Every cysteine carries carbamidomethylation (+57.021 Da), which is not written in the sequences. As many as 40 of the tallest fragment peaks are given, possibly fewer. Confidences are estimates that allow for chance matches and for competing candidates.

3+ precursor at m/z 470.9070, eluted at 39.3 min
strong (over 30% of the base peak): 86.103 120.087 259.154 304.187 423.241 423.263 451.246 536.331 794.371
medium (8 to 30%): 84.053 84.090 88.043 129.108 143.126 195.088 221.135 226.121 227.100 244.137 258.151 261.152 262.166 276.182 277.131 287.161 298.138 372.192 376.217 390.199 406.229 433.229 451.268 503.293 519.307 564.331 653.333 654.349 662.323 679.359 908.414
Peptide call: RFFIDDNLENK
Reliability: 99%
Modifications: none
Molecular formula: C63H95N17O20
Calculated mass: 1409.6939 Da
Mass error: +3.7 ppm
Intensity explained: 50%
Bond coverage: 8 of 10
From protein: Putative methylthiotransferase HP_0285 (HP_0285, P56130)
Protein positions: 110-120
Species: Helicobacter pylori
Measured neutral mass: 1409.699 Da
Residues the ladder does not order: R1-F2, N10-K11
Matched peaks: b3²⁺ at 226.121; y2-NH3 at 244.137; y2 at 261.152; a2 at 276.182; b2-NH3 at 287.161; b2 at 304.187; y3-H2O at 372.192; y3 at 390.199; a3 at 423.241; b3-H2O at 433.229; b3 at 451.246; y4 at 503.293; a4 at 536.331; b4 at 564.331; b5-NH3 at 662.323; b5 at 679.359; b6 at 794.371; b7 at 908.414

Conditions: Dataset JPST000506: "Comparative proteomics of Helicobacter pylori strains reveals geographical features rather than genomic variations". Sample conditions: organism: Helicobacter pylori. The peptides result from digestion with trypsin.